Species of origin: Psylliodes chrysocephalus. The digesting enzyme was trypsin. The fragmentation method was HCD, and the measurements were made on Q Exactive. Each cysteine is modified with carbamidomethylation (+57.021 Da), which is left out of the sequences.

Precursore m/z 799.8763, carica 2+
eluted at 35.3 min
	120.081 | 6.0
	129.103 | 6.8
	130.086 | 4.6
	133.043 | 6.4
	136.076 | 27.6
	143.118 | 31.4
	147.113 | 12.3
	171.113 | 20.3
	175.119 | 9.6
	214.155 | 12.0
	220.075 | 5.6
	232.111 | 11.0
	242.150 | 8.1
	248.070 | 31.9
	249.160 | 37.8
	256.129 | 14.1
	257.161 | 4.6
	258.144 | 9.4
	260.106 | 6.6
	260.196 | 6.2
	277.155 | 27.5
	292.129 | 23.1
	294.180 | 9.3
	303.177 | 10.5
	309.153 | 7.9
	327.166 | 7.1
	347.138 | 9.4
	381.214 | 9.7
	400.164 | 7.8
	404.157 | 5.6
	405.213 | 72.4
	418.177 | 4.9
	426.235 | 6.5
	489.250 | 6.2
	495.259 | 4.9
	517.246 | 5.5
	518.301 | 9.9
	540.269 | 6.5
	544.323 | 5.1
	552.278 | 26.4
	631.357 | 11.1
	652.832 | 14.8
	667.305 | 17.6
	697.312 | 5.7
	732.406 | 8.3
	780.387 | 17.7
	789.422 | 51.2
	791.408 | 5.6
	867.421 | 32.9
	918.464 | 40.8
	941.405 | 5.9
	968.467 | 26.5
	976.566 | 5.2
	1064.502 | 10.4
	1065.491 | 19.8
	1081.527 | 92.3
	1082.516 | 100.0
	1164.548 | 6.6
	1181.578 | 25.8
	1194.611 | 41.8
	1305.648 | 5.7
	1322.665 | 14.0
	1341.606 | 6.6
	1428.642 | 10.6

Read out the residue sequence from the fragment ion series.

Neutral precursor mass: 1597.738 Da, from m/z 799.8763 at charge 2+.

y ladder, starting at 19.018 for water plus a proton, read from the C-terminus:
y1 147.113: +128.095 = K
y2 294.180: +147.067 = F
y3 381.214: +87.034 = S
y4 495.259: +114.045 = N
y5 552.278: +57.019 = G
y6 667.305: +115.027 = D
y7 780.387: +113.082 = L/I
y8 867.421: +87.034 = S
y9 968.467: +101.046 = T
y10 1082.516: +114.049 = N
y11 1181.578: +99.062 = V
y12 1341.606: +160.028 = C(+57.02)
y13 1428.642: +87.036 = S
Interval from the last y ion to the full peptide (MH+): 170.10 = a gap (could be A + V, or G + L/I, in either order)

b series from the N-terminal end, starting value H+ (1.007):
b2 171.113: +170.106 = a gap (could be A + V, or G + L/I, in either order)
b3 258.144: +87.031 = S
b4 418.177: +160.033 = C(+57.02)
b5 517.246: +99.069 = V

Partial sequence: (170.106 Da)SCVNTSLDGNSFK. L stands for leucine or isoleucine, which have the same mass.

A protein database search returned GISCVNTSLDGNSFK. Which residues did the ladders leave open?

Gap 170.106 -> GI (170.106)
Calculated mass 1597.741 Da; observed 1597.738 Da.

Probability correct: 0.99
Matched peaks:
147.113 y1
294.180 y2
381.214 y3
495.259 y4
552.278 y5
667.305 y6
780.387 y7
867.421 y8
968.467 y9
1082.516 y10
1181.578 y11
1341.606 y12
1428.642 y13
171.113 b2
258.144 b3
418.177 b4
517.246 b5
129.103 y1-H2O
130.086 y1-NH3
277.155 y2-NH3
1064.502 y10-H2O
1065.491 y10-NH3
1164.548 y11-NH3
400.164 b4-H2O
143.118 a2
489.250 a5
220.075 SC-CO internal
232.111 CV-CO internal
248.070 SC internal
260.106 CV internal
347.138 SCV internal
120.081 immonium F
133.043 immonium C(cam)